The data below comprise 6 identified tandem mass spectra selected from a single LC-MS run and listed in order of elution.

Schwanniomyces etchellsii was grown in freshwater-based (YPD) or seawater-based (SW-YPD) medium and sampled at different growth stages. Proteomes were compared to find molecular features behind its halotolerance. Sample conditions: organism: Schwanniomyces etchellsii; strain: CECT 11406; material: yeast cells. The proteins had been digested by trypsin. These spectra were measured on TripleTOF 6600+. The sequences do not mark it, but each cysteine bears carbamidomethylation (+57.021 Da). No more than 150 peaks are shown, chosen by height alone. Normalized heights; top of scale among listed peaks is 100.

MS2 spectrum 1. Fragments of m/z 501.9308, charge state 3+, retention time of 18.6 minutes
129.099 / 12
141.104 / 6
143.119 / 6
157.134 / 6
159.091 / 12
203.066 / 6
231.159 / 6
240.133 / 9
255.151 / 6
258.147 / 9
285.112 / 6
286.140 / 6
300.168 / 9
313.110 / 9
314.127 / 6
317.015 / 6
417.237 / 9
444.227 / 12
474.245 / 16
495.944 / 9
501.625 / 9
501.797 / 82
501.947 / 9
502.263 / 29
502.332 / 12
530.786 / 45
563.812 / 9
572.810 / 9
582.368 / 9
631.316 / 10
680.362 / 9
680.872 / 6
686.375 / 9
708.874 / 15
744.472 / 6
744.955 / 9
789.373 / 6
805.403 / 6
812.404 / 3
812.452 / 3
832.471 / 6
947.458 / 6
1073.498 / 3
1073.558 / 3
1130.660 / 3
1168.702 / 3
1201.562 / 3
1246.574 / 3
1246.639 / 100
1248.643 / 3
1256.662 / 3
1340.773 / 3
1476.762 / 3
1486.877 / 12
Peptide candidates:
- SGIWLGSEKEIER | 99%
Elemental formula: C66H106N18O22 | Share of listed intensity explained: 40% | Residues whose order the peaks leave open: G6-E10, I11-R13
Assigned peaks: 1246.639 [y10], 530.786 [y9 2+], 474.245 [y8 2+], 708.874 [y12 2+], 159.091 [W immonium], 444.227 [b4], 240.133 [b3-H2O], 258.147 [b3], 300.168 [internal IW], 417.237 [y3], 680.362 [y11 2+], 812.404 [b8-H2O]

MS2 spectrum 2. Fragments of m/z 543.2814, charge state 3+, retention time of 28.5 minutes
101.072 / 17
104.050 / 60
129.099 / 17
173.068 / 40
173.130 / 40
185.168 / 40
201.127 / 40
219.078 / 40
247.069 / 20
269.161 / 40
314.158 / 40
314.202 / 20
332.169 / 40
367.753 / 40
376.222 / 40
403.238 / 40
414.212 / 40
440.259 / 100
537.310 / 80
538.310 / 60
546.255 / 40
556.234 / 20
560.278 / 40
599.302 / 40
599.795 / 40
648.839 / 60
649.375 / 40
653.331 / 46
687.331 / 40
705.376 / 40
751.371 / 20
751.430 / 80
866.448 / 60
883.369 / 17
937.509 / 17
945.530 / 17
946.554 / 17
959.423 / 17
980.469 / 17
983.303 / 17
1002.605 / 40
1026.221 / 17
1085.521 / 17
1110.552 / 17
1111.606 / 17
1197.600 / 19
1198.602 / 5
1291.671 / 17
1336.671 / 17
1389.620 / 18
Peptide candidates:
- MSLVSLMDPQLHTR | 90%
Elemental formula: C69H118N20O21S2 | Share of listed intensity explained: 32% | Residues whose order the peaks leave open: M1-S2, L6-M7, P9-R14
Assigned peaks: 751.430 [y6], 104.050 [M immonium], 648.839 [y11 2+], 866.448 [y7], 219.078 [b2], 314.158 [b3-H2O], 332.169 [b3], 599.302 [y10 2+], 705.376 [y12 2+], 1197.600 [y10], 101.072 [Q immonium], 980.469 [y8-NH3], 1085.521 [b10-NH3], 1110.552 [y9], 1198.602 [y10 M+1]

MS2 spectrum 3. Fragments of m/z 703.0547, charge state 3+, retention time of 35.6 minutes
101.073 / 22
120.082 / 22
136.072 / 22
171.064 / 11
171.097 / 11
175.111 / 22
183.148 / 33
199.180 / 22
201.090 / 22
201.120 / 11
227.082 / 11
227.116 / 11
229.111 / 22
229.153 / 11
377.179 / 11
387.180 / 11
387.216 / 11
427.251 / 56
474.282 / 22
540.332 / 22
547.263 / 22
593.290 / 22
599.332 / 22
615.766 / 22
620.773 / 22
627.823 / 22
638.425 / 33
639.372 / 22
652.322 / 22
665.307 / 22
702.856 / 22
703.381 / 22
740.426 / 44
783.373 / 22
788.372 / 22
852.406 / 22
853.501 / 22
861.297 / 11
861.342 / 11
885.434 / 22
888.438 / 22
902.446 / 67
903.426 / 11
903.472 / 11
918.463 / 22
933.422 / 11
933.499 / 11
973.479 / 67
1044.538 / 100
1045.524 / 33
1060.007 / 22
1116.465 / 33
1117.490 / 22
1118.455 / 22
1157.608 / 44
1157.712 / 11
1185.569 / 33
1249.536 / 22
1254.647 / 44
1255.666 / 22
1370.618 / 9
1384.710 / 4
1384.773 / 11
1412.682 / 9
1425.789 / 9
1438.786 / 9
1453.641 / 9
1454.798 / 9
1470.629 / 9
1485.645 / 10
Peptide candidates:
- IIEAILAEPLAAGNQEWLR | 90%
Elemental formula: C96H155N25O28 | Share of listed intensity explained: 33% | Residues whose order the peaks leave open: I1-A4, L6-E8, G13-E16, W17-R19
Assigned peaks: 1044.538 [y9], 902.446 [y7], 973.479 [y8], 427.251 [b4], 1157.608 [y10], 1254.647 [y11], 853.501 [b8], 199.180 [a2], 474.282 [y3], 540.332 [b5], 627.823 [y11 2+], 885.434 [y7-NH3]

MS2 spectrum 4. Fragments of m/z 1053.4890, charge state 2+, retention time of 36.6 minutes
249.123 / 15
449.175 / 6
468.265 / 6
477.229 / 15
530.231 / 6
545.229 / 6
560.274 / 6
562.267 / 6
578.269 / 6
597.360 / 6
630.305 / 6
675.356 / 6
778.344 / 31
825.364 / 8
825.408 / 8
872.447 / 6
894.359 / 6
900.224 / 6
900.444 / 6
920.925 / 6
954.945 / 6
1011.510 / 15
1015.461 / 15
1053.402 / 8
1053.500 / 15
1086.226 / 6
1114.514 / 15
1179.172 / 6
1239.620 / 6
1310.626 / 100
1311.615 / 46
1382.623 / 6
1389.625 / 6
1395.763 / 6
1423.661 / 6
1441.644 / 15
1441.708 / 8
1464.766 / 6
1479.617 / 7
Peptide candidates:
- TFLDTSMPVVDYFEEQGK | 90%
Elemental formula: C95H140N20O32S | Share of listed intensity explained: 46% | Residues whose order the peaks leave open: T1-F2, L3-D4, P8-V9, V10-K18
Assigned peaks: 1310.626 [y11], 778.344 [b7-H2O], 249.123 [b2], 477.229 [b4], 1114.514 [y9], 1441.644 [y12], 560.274 [b5-H2O], 578.269 [b5], 920.925 [y16-NH3 2+], 1423.661 [y12-H2O]

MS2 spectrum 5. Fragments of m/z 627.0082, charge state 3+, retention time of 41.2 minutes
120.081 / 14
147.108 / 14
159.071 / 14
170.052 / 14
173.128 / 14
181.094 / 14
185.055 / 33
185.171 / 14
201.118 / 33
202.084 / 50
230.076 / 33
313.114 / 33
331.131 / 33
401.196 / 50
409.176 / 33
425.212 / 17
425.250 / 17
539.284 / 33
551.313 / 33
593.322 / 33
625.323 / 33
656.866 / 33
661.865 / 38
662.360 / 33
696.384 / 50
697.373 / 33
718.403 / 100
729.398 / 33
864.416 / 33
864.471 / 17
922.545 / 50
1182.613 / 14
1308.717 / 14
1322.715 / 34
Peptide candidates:
- NDTLIWVDIIAAEIHR | 90%
Elemental formula: C85H135N23O25 | Share of listed intensity explained: 47% | Residues whose order the peaks leave open: N1-D2, W6-D8, A11-R16
Assigned peaks: 718.403 [y12 2+], 202.084 [a2], 696.384 [y6], 922.545 [y8], 661.865 [y11 2+], 1322.715 [y11], 230.076 [b2], 313.114 [b3-H2O], 331.131 [b3], 539.284 [b5-H2O], 662.360 [y11 2+ M+1]

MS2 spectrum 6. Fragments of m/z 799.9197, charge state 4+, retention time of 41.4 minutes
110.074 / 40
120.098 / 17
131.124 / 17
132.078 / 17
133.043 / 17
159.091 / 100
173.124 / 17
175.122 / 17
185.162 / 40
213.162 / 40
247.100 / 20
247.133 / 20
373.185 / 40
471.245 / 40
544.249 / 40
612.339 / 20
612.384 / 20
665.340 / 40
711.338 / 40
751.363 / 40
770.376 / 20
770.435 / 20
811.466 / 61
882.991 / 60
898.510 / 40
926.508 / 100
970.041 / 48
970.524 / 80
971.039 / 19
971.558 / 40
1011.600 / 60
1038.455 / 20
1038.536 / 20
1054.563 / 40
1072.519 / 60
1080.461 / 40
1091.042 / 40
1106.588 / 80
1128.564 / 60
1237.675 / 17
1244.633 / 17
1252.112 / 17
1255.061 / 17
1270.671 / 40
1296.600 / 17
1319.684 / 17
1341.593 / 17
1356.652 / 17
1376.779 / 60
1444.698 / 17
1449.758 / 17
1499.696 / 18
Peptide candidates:
- VLCLGNLTNSWSSLQFLHDLSPAFHLVK | 90%
Elemental formula: C147H226N38O40S | Share of listed intensity explained: 45% | Residues whose order the peaks leave open: V1-L2, L4-N6, T8-N9, S10-W11, L14-F16, L17-D19, S21-K28
Assigned peaks: 159.091 [W immonium], 926.508 [y16 2+], 1106.588 [y19 2+], 882.991 [y15 2+], 1011.600 [y9], 1376.779 [y12], 970.041 [y17 2+], 110.074 [H immonium], 185.162 [a2], 213.162 [b2], 373.185 [b3], 898.510 [y8], 1054.563 [y18-NH3 2+], 1270.671 [y22 2+], 770.435 [b7], 133.043 [C(cam) immonium]